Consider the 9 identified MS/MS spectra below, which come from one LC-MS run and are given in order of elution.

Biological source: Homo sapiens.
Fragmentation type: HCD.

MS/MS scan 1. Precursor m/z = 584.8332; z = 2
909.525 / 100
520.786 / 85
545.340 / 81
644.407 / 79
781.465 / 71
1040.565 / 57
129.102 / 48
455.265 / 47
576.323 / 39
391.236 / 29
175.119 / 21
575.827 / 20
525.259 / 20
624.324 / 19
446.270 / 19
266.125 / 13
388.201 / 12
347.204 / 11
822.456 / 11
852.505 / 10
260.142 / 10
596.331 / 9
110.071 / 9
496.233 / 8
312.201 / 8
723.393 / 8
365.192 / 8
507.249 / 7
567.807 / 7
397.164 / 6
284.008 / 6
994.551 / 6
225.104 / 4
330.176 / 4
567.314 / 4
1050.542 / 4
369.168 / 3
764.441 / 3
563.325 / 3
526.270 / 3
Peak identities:
175.119 y(1) +R
347.204 y(3) +TA
446.270 y(4) +V
545.340 y(5) +V
644.407 y(6) +V
781.465 y(7) +H
391.236 y(7)^2
852.505 y(8) +A
909.525 y(9) +G
455.265 y(9)^2
1040.565 y(10) +M
520.786 y(10)^2
260.142 b(2) +KM
388.201 b(4) +GA
525.259 b(5) +H
624.324 b(6) +V
723.393 b(7) +V
822.456 b(8) +V
994.551 b(10) +TA
330.176 y(3)-NH3
764.441 y(7)-NH3
507.249 b(5)-H2O
596.331 a(6)
575.827 precursor-H2O^2
576.323 precursor-NH3^2
266.125 int GAH
365.192 int GAHV
397.164 int MGAH
110.071 imm. H
Sequence: KMGAHVVVTAR
ID confidence: 99%
Species: Homo sapiens
Precursor neutral mass: 1167.652 Da

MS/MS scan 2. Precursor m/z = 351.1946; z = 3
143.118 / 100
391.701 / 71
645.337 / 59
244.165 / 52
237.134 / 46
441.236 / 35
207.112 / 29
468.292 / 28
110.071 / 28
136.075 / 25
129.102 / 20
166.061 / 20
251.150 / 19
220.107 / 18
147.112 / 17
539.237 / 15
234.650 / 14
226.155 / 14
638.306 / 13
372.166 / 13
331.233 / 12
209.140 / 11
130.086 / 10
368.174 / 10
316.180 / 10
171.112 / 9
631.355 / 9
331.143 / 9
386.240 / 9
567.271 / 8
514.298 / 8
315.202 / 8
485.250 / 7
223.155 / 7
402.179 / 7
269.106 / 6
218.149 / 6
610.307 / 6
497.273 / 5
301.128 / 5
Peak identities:
147.112 y(1) +K
244.165 y(2) +P
315.202 y(3) +A
386.240 y(4) +A
514.298 y(5) +Q
645.337 y(6) +M
391.701 y(7)^2 +H
441.236 y(8)^2 +V
171.112 b(2) +GI
129.102 y(1)-H2O
130.086 y(1)-NH3
226.155 y(2)-H2O
497.273 y(5)-NH3
143.118 a(2)
209.140 int VH-CO
237.134 int VH
269.106 int HM
331.143 int MQA
368.174 int VHM
402.179 int MQAA
110.071 imm. H
Sequence: GIVHMQAAPK
ID confidence: 99%
Species: Homo sapiens
Precursor neutral mass: 1050.562 Da

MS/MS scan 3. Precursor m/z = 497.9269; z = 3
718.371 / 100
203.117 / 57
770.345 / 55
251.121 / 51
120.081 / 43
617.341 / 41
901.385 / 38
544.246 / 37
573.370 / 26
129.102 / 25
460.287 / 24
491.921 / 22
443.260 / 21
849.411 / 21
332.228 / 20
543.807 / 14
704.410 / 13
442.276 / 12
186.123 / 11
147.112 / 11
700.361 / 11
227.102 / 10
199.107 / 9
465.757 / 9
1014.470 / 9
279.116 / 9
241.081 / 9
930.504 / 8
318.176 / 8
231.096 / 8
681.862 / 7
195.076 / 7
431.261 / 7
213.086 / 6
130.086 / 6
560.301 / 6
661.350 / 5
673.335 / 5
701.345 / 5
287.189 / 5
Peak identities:
147.112 y(1) +K
332.228 y(3) +GK
460.287 y(4) +Q
573.370 y(5) +L
287.189 y(5)^2
704.410 y(6) +M
930.504 y(8) +PE
465.757 y(8)^2
543.807 y(9)^2 +R
617.341 y(10)^2 +F
681.862 y(11)^2 +E
673.335 b(11)^2
129.102 y(1)-H2O
130.086 y(1)-NH3
442.276 y(4)-H2O
443.260 y(4)-NH3
241.081 b(2)-H2O
544.246 b(4)-H2O
770.345 b(6)-H2O
901.385 b(7)-H2O
1014.470 b(8)-H2O
231.096 a(2)
491.921 precursor-H2O^3
186.123 int GK
199.107 int PE-CO
227.102 int PE
120.081 imm. F
Sequence: EEFRPEMLQGKK
ID confidence: 99%
Species: Homo sapiens
Precursor neutral mass: 1490.759 Da

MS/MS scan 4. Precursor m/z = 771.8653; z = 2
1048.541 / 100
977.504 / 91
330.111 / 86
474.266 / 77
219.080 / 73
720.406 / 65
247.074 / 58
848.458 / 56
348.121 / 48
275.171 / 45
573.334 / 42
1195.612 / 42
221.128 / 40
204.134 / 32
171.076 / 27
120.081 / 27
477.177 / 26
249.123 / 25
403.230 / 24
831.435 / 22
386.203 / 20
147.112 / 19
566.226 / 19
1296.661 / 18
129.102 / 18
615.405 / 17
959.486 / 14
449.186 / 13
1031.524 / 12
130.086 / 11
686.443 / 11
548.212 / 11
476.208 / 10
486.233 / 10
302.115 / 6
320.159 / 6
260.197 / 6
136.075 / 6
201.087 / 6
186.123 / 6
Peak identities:
147.112 y(1) +K
204.134 y(2) +G
275.171 y(3) +A
403.230 y(4) +Q
474.266 y(5) +A
573.334 y(6) +V
720.406 y(7) +F
848.458 y(8) +Q
977.504 y(9) +E
1048.541 y(10) +A
1195.612 y(11) +F
1296.661 y(12) +T
247.074 b(2) +DM
348.121 b(3) +T
566.226 b(5) +FA
129.102 y(1)-H2O
130.086 y(1)-NH3
186.123 y(2)-H2O
386.203 y(4)-NH3
831.435 y(8)-NH3
959.486 y(9)-H2O
330.111 b(3)-H2O
477.177 b(4)-H2O
548.212 b(5)-H2O
219.080 a(2)
201.087 int AE
221.128 int TF-CO
249.123 int TF
320.159 int TFA
120.081 imm. F
Sequence: DMTFAEQFVAQAGK
ID confidence: 99%
Species: Homo sapiens
Precursor neutral mass: 1541.716 Da

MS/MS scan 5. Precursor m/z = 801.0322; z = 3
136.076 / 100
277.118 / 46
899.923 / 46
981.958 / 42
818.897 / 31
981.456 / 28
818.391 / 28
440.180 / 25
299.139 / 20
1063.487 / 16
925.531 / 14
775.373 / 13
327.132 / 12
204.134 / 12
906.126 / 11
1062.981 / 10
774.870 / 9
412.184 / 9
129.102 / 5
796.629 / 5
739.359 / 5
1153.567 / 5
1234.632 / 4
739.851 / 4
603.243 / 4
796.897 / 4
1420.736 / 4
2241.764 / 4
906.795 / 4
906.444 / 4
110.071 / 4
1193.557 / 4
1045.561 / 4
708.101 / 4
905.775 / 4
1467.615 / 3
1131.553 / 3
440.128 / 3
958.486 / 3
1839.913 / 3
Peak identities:
204.134 y(2) +GK
1234.632 y(10)
739.359 y(12)^2 +NE
774.870 y(13)^2 +A
818.391 y(14)^2 +S
899.923 y(15)^2 +Y
981.456 y(16)^2 +Y
1062.981 y(17)^2 +Y
277.118 b(2) +[Acetyl]-AY
440.180 b(3) +Y
603.243 b(4) +Y
129.102 y(1)-H2O
412.184 a(3)
299.139 int YY-CO
327.132 int YY
136.076 imm. Y
775.373 y(13)^2 13C
818.897 y(14)^2 13C
981.958 y(16)^2 13C
1063.487 y(17)^2 13C
Sequence: [Acetyl]-AYYYYSANEEFRPEMLQGK
ID confidence: 90%
Species: Homo sapiens
Precursor neutral mass: 2400.075 Da

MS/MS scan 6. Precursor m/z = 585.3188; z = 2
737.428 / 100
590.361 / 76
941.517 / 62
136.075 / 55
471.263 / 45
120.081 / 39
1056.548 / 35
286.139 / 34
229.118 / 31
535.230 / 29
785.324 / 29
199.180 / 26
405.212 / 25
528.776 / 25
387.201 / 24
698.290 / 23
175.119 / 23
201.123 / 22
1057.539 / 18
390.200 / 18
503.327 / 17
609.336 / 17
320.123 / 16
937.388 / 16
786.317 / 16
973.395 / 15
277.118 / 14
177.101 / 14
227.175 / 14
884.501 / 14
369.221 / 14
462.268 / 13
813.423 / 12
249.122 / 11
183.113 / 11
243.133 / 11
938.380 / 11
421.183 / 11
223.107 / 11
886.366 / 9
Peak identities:
503.327 y(4)
590.361 y(5) +S
737.428 y(6) +F
369.221 y(6)^2
884.501 y(7) +F
941.517 y(8) +G
471.263 y(8)^2
1056.548 y(9) +D
528.776 y(9)^2
229.118 b(2) +LD
286.139 b(3) +G
201.123 a(2)
320.123 int DGF
120.081 imm. F
Sequence: LDGFFSSIRK
ID confidence: 99%
Species: Homo sapiens
Precursor neutral mass: 1168.623 Da
Probable co-eluting peptide: ILEFLYSTSYNMDR (3+), giving y(1) 175.119, b(2) 227.175, y(3) 421.183, y(4) 535.230, y(5) 698.290, y(6) 785.324, y(7) 886.366

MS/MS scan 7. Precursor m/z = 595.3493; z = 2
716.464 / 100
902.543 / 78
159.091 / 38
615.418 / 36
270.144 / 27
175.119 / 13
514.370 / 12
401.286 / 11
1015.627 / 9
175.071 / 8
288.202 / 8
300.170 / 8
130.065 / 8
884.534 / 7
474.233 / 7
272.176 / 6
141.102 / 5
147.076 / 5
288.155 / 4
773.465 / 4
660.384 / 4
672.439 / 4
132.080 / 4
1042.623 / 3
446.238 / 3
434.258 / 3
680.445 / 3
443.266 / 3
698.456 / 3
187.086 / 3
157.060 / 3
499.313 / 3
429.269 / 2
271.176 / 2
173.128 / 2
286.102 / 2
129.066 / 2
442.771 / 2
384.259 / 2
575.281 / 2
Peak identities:
175.119 y(1) +R
288.202 y(2) +I
401.286 y(3) +L
514.370 y(4) +L
615.418 y(5) +T
716.464 y(6) +T
902.543 y(7) +W
1015.627 y(8) +L
175.071 b(2) +SS
288.155 b(3) +L
474.233 b(4) +W
575.281 b(5) +T
271.176 y(2)-NH3
384.259 y(3)-NH3
698.456 y(6)-H2O
884.534 y(7)-H2O
442.771 y(7)-H2O^2
443.266 y(7)-NH3^2
499.313 y(8)-H2O^2
157.060 b(2)-H2O
270.144 b(3)-H2O
147.076 a(2)
446.238 a(4)
272.176 int LW-CO
300.170 int LW
429.269 int TTLL
159.091 imm. W
Sequence: SSLWTTLLIR
ID confidence: 99%
Species: Homo sapiens
Precursor neutral mass: 1188.684 Da

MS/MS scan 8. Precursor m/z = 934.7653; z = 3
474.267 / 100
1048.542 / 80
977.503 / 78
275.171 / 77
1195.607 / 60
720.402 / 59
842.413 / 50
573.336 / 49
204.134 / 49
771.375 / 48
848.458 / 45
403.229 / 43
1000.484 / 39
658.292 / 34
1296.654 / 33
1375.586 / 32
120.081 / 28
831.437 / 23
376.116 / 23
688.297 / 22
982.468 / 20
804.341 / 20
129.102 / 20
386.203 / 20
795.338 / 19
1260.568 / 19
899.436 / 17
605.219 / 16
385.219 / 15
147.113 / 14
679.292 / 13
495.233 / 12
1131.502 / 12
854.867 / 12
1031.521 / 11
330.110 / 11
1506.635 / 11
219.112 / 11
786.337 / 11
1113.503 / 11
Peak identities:
147.113 y(1) +K
204.134 y(2) +G
275.171 y(3) +A
403.229 y(4) +Q
474.267 y(5) +A
573.336 y(6) +V
720.402 y(7) +F
848.458 y(8) +Q
977.503 y(9) +E
1048.542 y(10) +A
1195.607 y(11) +F
1296.654 y(12) +T
495.233 b(6)
658.292 b(7) +Y
771.375 b(8) +I
842.413 b(9) +A
899.436 b(10) +G
1000.484 b(11) +T
1260.568 b(13) +ME
1375.586 b(14) +D
688.297 b(14)^2
1506.635 b(15) +M
804.341 b(16)^2 +T
129.102 y(1)-H2O
385.219 y(4)-H2O
386.203 y(4)-NH3
831.437 y(8)-NH3
1031.521 y(10)-NH3
982.468 b(11)-H2O
1113.503 b(12)-H2O
679.292 b(14)-H2O^2
795.338 b(16)-H2O^2
219.112 int FA
376.116 int MED
120.081 imm. F
Sequence: GAASAHYIAGTMEDMTFAEQFVAQAGK
ID confidence: 99%
Species: Homo sapiens
Precursor neutral mass: 2801.274 Da

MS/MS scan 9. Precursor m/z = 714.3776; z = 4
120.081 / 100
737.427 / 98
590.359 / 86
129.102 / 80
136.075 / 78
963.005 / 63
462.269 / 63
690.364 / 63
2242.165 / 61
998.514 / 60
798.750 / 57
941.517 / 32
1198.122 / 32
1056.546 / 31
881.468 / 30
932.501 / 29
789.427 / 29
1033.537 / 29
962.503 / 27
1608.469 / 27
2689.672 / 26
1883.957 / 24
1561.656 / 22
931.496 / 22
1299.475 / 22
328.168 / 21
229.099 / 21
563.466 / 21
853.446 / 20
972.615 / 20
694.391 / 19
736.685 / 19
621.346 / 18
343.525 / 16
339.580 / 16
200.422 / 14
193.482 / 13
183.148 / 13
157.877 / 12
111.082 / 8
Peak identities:
590.359 y(5)
737.427 y(6) +F
941.517 y(8) +GF
1056.546 y(9) +D
962.503 y(17)^2
1033.537 y(19)^2 +AA
462.269 b(4)
690.364 b(6) +PM
789.427 b(7) +V
931.496 b(9) +AA
129.102 y(1)-H2O
229.099 int PM
328.168 int PMV
120.081 imm. F
136.075 imm. Y
Sequence: KVAYPMVAAYSASKFALDGFFSSIRK
ID confidence: 90%
Species: Homo sapiens
Precursor neutral mass: 2853.481 Da